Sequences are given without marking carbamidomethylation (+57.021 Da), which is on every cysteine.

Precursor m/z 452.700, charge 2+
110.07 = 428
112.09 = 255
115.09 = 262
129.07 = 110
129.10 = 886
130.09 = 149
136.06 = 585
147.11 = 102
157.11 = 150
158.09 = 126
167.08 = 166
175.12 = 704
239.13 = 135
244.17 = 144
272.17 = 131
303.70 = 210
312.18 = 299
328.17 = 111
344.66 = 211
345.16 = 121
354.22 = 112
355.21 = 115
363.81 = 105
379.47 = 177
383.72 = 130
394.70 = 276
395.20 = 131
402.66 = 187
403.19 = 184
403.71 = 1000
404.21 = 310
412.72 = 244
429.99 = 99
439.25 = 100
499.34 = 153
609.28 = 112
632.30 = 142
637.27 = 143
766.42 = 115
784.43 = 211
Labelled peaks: 157.11 [y1-H2O], 175.12 [y1], 272.17 [y2], 355.21 [b3 or y3-H3PO4], 403.71 [precursor-H3PO4++], 632.30 [b6-H3PO4]
Rank 1: PEQPT(+79.97)PR
How sure: fair
Competing matches: CEDPGTPK as its M+1 isotope (speculative)
More than one sequence is compatible with the scan.

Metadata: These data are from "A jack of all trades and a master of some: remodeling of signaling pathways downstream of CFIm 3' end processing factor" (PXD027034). In terms of species, the sample is from Homo sapiens. Recorded on Q Exactive HF. Fragment m/z values are accurate only to about 0.5.